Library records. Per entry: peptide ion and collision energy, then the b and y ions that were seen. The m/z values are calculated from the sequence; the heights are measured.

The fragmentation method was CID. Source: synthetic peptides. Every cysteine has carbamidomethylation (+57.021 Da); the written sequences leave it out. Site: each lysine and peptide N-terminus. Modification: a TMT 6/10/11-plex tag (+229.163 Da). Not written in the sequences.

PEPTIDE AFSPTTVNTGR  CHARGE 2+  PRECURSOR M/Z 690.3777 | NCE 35
    232.140 <2%> = y2
    273.653 <24%> = y5++
    301.207 <56%> = b1
    333.188 <6%> = y3
    423.227 <2%> = y8++
    447.231 <10%> = y4
    448.276 <49%> = b2
    466.743 <1%> = y9++
    535.308 <66%> = b3
    540.278 <9%> = y10++
    546.299 <8%> = y5
    632.361 <2%> = b4
    647.347 <11%> = y6
    733.408 <14%> = b5
    748.395 <4%> = y7
    834.456 <27%> = b6
    845.448 <95%> = y8
    932.480 <69%> = y9
    933.524 <52%> = b7
    1047.567 <21%> = b8
    1079.548 <100%> = y10
    1148.615 <7%> = b9
    1205.636 <18%> = b10

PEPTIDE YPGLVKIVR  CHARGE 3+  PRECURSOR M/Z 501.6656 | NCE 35
    175.119 <16%> = y1
    274.187 <2%> = y2
    372.768 <4%> = y4++
    387.271 <2%> = y3
    393.234 <24%> = b1
    422.303 <2%> = y5++
    478.845 <3%> = y6++
    490.286 <1%> = b2
    507.355 <1%> = y7++
    547.308 <6%> = b3
    555.882 <85%> = y8++
    558.863 <48%> = b6++
    615.405 <36%> = b7++
    660.392 <10%> = b4
    664.939 <100%> = b8++
    744.529 <1%> = y4
    759.460 <1%> = b5
    956.682 <2%> = y6
    1110.756 <1%> = y8

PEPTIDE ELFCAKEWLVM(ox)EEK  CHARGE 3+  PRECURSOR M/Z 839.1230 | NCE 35
    505.318 <1%> = y2
    604.349 <1%> = b6++
    668.870 <4%> = b7++
    761.910 <4%> = b8++
    781.396 <1%> = y4
    818.452 <100%> = b9++
    867.986 <6%> = b10++
    868.987 <1%> = y10++
    880.465 <1%> = y5
    1006.025 <2%> = b12++
    1079.078 <2%> = y13++
    1179.628 <3%> = y7

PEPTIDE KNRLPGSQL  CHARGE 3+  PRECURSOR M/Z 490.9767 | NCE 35
    294.218 <3%> = b1++
    351.239 <3%> = b2++
    404.214 <21%> = y4
    429.290 <22%> = b3++
    442.751 <2%> = y8++
    501.267 <8%> = y5
    562.869 <11%> = b6++
    606.385 <24%> = b7++
    614.351 <8%> = y6
    670.414 <100%> = b8++
    884.495 <2%> = y8

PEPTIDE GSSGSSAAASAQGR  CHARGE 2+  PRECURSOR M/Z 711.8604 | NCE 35
    232.140 <5%> = y2
    287.192 <6%> = b1
    360.199 <5%> = y3
    366.193 <1%> = y8++
    374.224 <24%> = b2
    409.709 <2%> = y9++
    431.236 <10%> = y4
    461.256 <21%> = b3
    481.736 <3%> = y11++
    518.277 <46%> = b4
    525.252 <2%> = y12++
    568.768 <4%> = y13++
    589.305 <26%> = y6
    605.309 <26%> = b5
    660.342 <28%> = y7
    692.341 <31%> = b6
    731.379 <23%> = y8
    763.378 <56%> = b7
    818.411 <19%> = y9
    834.415 <77%> = b8
    905.453 <100%> = b9
    962.465 <62%> = y11
    992.485 <52%> = b10
    1049.497 <43%> = y12
    1063.522 <41%> = b11
    1136.529 <31%> = y13
    1191.580 <22%> = b12
    1248.602 <32%> = b13

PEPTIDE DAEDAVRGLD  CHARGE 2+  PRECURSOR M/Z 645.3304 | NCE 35
    247.129 <2%> = y2
    345.197 <19%> = b1
    416.234 <7%> = b2
    460.251 <4%> = y4
    473.235 <4%> = y9++
    493.759 <51%> = b7++
    522.270 <30%> = b8++
    545.277 <19%> = b3
    559.320 <4%> = y5
    578.812 <50%> = b9++
    630.357 <92%> = y6
    660.304 <100%> = b4
    731.341 <23%> = b5
    745.384 <14%> = y7
    830.409 <20%> = b6
    874.427 <5%> = y8
    945.464 <24%> = y9
    1043.532 <3%> = b8

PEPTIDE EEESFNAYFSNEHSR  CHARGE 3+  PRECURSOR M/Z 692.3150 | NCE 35
    262.151 <14%> = y2
    321.651 <1%> = y5++
    359.213 <2%> = b1
    365.167 <9%> = y6++
    399.210 <12%> = y3
    438.702 <19%> = y7++
    488.255 <6%> = b2
    520.233 <26%> = y8++
    528.253 <12%> = y4
    555.752 <10%> = y9++
    612.773 <10%> = y10++
    617.298 <26%> = b3
    642.295 <24%> = y5
    686.307 <9%> = y11++
    704.330 <41%> = b4
    729.327 <82%> = y6
    794.345 <2%> = y13++
    851.398 <33%> = b5
    858.866 <13%> = y14++
    876.396 <100%> = y7
    907.397 <17%> = b13++
    950.913 <12%> = b14++
    965.441 <21%> = b6
    1036.479 <64%> = b7
    1039.459 <36%> = y8
    1110.496 <10%> = y9
    1199.542 <15%> = b8
    1224.539 <3%> = y10
    1346.610 <4%> = b9